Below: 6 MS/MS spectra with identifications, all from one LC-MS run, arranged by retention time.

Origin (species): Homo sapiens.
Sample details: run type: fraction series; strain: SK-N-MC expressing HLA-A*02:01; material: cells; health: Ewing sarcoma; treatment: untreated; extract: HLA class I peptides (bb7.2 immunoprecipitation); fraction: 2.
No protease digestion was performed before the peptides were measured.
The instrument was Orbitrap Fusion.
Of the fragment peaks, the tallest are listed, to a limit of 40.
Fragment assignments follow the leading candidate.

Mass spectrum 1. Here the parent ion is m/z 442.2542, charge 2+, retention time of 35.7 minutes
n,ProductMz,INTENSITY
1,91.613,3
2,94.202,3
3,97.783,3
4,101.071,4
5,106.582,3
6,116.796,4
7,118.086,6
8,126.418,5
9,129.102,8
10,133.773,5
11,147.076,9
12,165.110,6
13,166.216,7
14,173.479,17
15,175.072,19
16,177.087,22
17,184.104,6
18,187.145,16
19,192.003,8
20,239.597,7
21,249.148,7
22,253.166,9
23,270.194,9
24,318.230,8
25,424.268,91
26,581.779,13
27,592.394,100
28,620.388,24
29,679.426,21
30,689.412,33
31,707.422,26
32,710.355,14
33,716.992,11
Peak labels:
177.087 → y2
270.194 → b2
424.268 → b4
620.388 → b6
707.422 → b7
253.166 → b2-NH3
689.412 → b7-H2O
592.394 → a6
679.426 → a7
147.076 → internal SS-CO
175.072 → internal SS
Putative peptide: RLPGPVSSA
Confidence: 99%
Alternative assignments: -
Mass error: +1.7 ppm
Backbone bonds with an ion: 4 of 8
Protein: UPF0488 protein C8orf33 (C8orf33, Q9H7E9)
Location: 27-35

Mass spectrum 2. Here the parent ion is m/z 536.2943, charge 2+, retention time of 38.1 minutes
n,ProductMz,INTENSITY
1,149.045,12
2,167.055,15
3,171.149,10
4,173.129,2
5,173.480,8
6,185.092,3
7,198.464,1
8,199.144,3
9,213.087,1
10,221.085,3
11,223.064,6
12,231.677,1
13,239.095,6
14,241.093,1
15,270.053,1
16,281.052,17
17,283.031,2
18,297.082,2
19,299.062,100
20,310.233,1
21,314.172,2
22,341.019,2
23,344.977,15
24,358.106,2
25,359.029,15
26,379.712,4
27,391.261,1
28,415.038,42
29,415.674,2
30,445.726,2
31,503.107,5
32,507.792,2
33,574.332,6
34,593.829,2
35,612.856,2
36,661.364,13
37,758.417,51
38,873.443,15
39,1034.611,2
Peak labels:
574.332 → y6
661.364 → y7
758.417 → y8
379.712 → y8++
873.443 → y9
199.144 → b2
314.172 → b3
171.149 → a2
Putative peptide: VVDPSGGRATL
Confidence: 90%
Alternative assignments: -
Mass error: +1.9 ppm
Backbone bonds with an ion: 4 of 10

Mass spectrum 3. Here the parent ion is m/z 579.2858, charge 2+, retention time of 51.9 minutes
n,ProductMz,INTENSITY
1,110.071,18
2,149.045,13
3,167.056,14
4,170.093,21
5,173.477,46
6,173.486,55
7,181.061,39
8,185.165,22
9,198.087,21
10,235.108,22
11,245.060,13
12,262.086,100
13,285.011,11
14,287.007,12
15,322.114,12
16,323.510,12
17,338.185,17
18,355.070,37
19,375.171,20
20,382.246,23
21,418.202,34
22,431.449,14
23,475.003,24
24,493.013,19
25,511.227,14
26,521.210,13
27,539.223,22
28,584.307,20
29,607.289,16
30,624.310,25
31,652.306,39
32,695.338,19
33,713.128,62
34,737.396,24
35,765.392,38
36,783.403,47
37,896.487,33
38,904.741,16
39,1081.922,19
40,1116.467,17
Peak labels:
382.246 → y3
584.307 → y5
783.403 → y7
896.487 → y8
262.086 → b2
375.171 → b3
695.338 → y6-NH3
765.392 → y7-H2O
198.087 → b2-CH4SO
245.060 → b2-NH3
338.185 → internal SHL
110.071 → imm. H
Putative peptide: NM(+15.99)LAQDSHLL
Confidence: 90%
Alternative assignments: -
Mass error: +2.1 ppm
Backbone bonds with an ion: 4 of 9
Protein: TOX high mobility group box family member 2 (TOX2, Q96NM4)
Location: 131-140

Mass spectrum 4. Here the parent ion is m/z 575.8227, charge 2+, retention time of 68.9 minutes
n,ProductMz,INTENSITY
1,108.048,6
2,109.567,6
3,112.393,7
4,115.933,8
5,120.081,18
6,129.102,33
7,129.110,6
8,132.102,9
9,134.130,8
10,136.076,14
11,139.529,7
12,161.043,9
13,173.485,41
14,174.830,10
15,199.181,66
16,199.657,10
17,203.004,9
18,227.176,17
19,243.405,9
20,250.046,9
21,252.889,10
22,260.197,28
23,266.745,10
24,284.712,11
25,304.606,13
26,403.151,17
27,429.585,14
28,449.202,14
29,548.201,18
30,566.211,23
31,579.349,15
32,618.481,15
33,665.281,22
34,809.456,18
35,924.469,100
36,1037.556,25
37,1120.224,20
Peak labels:
132.102 → y1
260.197 → y2
579.349 → y5
924.469 → y8
1037.556 → y9
227.176 → b2
199.181 → a2
449.202 → internal EGYV
136.076 → imm. Y
Putative peptide: LLDTEGYVKI
Confidence: 99%
Alternative assignments: -
Mass error: +2.4 ppm
Backbone bonds with an ion: 5 of 9
Protein: Serine/threonine-protein kinase N1 (PKN1, Q16512)
Location: 747-756

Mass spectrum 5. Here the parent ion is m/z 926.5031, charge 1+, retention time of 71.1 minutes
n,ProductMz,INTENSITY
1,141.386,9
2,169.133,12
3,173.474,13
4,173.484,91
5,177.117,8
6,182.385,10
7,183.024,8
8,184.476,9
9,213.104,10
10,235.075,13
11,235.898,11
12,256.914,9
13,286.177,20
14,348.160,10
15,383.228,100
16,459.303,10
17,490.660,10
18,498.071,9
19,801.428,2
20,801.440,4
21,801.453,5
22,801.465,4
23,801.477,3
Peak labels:
286.177 → y3
383.228 → y4
235.075 → b2
348.160 → b3
Putative peptide: SM(+15.99)LPVPPAV
Confidence: 99%
Alternative assignments: -
Mass error: +1.7 ppm
Backbone bonds with an ion: 4 of 8
Protein: E3 ubiquitin-protein ligase RNF38 (RNF38, Q9H0F5)
Location: 394-402

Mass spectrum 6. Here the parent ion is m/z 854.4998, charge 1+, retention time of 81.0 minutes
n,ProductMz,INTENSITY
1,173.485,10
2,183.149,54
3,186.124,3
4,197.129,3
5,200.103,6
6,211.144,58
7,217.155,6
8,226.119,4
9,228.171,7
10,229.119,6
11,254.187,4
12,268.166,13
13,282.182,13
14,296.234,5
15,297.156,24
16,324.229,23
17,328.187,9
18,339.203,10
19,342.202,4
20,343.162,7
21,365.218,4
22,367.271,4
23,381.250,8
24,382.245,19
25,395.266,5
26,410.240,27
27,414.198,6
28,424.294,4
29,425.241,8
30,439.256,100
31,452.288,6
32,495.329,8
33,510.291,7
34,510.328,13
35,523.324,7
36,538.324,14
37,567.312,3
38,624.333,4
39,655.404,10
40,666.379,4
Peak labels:
217.155 → y2
655.404 → y6
200.103 → b3
297.156 → b4
410.240 → b5
523.324 → b6
382.245 → a5
495.329 → a6
Putative peptide: GAAPIIDVV
Confidence: 98%
Alternative assignments: -
Mass error: +1.9 ppm
Backbone bonds with an ion: 5 of 8
Protein: Large ribosomal subunit protein uL15 (RPL27A, P46776)
Location: 96-104